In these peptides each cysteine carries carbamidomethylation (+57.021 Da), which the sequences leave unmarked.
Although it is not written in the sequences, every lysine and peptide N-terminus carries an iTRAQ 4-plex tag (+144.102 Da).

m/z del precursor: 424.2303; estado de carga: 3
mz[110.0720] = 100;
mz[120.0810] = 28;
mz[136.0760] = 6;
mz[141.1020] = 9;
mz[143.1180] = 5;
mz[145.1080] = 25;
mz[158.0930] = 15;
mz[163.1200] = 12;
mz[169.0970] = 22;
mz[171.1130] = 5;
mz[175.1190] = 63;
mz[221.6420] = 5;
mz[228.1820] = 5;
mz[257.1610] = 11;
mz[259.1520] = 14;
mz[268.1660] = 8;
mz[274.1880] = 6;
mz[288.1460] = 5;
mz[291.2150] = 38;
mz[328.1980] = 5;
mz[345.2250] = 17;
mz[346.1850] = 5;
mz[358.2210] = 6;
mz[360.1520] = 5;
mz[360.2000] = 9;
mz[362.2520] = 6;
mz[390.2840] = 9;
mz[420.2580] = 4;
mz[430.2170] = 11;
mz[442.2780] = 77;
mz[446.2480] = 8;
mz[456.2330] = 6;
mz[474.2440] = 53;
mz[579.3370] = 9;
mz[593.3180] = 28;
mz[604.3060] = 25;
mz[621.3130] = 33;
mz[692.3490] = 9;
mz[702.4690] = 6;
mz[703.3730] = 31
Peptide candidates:
1) NTNFAHPAVR | 99%
Mods: only the fixed ones | Chemical formula: C53[13C]3H87N18[15N]O15 | Monoisotopic mass: 1269.6700 Da | Matched intensity: 77% | Bonds covered: 9 of 9 | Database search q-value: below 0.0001 | From protein: Small ribosomal subunit protein mS29 (Dap3, Q9ER88) | Taxon: Mus musculus | Neutral mass: 1269.669 Da
Peak annotations: H immonium = 110.07 | F immonium = 120.08 | int(PA-28) = 141.10 | int(AV-28) = 143.12 | whole tag = 145.11 | y1-17 = 158.09 | int(PA) = 169.10 | int(AV) = 171.11 | y1 = 175.12 | y4^2 = 221.64 | y2-17 = 257.16 | b1 = 259.15 | int(PAV) = 268.17 | y2 = 274.19 | y3-17 = 328.20 | y3 = 345.23 | b2 = 360.20 | y4 = 442.28 | a3 = 446.25 | b3-18 = 456.23 | b3 = 474.24 | y5 = 579.34 | a4 = 593.32 | b4 = 621.31 | b5 = 692.35

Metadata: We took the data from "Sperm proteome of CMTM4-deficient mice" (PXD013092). The biological source of the sample is Mus musculus. Sample details: material: sperm; itraq mix: Cmtm4 knockout and wild type. Protein digestion was performed with trypsin. The measurements were made on Q Exactive.